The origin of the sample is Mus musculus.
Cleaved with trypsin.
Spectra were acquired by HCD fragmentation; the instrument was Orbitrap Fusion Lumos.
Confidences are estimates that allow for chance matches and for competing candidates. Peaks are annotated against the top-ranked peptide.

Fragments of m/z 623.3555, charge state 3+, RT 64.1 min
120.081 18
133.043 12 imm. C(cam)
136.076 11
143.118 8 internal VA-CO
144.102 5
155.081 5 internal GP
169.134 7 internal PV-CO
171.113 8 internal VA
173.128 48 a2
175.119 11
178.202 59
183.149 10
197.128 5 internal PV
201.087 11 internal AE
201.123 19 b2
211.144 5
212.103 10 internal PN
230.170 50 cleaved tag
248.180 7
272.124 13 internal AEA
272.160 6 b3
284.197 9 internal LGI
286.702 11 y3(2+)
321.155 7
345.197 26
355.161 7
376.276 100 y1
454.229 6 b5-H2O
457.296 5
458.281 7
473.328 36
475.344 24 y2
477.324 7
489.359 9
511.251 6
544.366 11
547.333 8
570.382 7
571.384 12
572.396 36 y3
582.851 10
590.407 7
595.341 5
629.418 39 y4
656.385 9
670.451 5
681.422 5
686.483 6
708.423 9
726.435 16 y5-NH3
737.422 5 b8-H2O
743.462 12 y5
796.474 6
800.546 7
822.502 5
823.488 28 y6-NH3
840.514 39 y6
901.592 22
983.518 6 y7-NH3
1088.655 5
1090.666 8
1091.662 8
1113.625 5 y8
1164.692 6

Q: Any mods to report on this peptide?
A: Yes. Modification list: carbamidomethylation on C10 and a TMT 6/10/11-plex tag on K16.

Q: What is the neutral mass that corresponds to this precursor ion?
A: Subtract 1.00728 from the m/z and multiply the result by 3: 1867.045 Da.

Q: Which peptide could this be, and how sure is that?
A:
* TVAEALGILC[+57.0215]PNGPVK[+229.1629]	99%

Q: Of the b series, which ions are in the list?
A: b2 and b3.

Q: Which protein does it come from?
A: Beta-galactosidase (Glb1, P23780), residues 385 to 400; the same sequence is also encoded elsewhere (other genes: 2).

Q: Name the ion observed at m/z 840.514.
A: The peak at m/z 840.514 is the ion y6, which here means the last 6 residues (PNGPVK), charge 1+.